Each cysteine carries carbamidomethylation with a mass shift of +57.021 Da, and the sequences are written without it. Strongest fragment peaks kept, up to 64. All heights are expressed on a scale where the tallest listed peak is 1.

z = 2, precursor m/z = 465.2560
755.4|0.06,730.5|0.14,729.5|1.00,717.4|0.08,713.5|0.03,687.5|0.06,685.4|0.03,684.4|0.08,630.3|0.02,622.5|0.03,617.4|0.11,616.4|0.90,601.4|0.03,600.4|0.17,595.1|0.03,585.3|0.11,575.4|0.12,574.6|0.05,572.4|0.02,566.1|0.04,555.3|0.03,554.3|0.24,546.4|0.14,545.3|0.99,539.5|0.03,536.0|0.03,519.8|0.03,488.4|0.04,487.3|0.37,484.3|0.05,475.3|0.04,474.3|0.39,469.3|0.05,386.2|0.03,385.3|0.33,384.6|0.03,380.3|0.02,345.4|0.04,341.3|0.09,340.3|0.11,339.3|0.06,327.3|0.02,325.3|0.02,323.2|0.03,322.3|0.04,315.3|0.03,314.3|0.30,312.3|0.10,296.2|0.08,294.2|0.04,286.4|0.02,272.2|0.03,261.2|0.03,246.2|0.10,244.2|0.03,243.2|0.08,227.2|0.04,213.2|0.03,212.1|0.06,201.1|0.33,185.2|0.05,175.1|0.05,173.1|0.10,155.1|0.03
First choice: AELAAEVAR, 99%
Mods: none | Precursor mass error: -0.4 ppm | Cleavages seen: 7 of 8 | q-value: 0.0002 | Organism: Bdellovibrio bacteriovorus | Observed mass: 928.497 Da
Fragment annotation: y(1) +R at 175.1, y(2) +A at 246.2, y(3) +V at 345.4, y(4) +E at 474.3, y(5) +A at 545.3, y(6) +A at 616.4, y(7) +L at 729.5, b(2) +AE at 201.1, b(3) +L at 314.3, b(4) +A at 385.3, b(6) +AE at 585.3, b(7) +V at 684.4, b(8) +A at 755.4, b(3)-H2O at 296.2, a(2) at 173.1, b(4) 13C at 386.2, y(4) 13C at 475.3, y(5) 13C at 546.4, y(6) 13C at 617.4, b(7) 13C at 685.4, y(7) 13C at 730.5

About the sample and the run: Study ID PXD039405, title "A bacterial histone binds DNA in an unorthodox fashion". The protease used was trypsin. For these spectra the fragmentation method was CID. MS2 resolution: low (0.5 m/z tolerance).